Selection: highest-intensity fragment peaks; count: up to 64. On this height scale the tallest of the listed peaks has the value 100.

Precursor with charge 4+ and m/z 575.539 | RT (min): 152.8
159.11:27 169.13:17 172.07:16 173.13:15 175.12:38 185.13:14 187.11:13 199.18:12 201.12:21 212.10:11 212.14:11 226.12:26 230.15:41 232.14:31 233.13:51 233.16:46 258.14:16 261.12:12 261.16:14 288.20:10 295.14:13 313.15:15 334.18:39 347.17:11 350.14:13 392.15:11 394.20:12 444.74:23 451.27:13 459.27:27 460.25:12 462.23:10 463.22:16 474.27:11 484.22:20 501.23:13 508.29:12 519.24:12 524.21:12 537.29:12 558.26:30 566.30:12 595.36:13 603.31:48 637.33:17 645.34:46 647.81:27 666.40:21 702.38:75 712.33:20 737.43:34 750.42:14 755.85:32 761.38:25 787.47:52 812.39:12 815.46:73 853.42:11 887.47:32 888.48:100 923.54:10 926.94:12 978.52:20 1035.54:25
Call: FISVGTALSEGTVTSHLDHN(+0.98)GR (0.98)
Intensity explained: 18%
Measured neutral mass: 2298.127 Da
Marked peaks:
ion	m/z
y1	175.12
y2	232.14
y3	347.17
y4	484.22
y6	712.33
y9 2+	519.24
y12 2+	647.81
y14 2+	755.85
y15 2+	812.39
y18 2+	926.94
b2	261.16
a2	233.16

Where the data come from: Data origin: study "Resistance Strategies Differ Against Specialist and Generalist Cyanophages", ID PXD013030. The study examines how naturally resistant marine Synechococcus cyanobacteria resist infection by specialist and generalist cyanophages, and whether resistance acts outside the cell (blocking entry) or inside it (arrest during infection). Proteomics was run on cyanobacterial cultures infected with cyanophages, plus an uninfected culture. Sample conditions: organism: Synechococcus; treatment: cyanophage infection. Protease used: trypsin. Instrument: Q Exactive, HCD.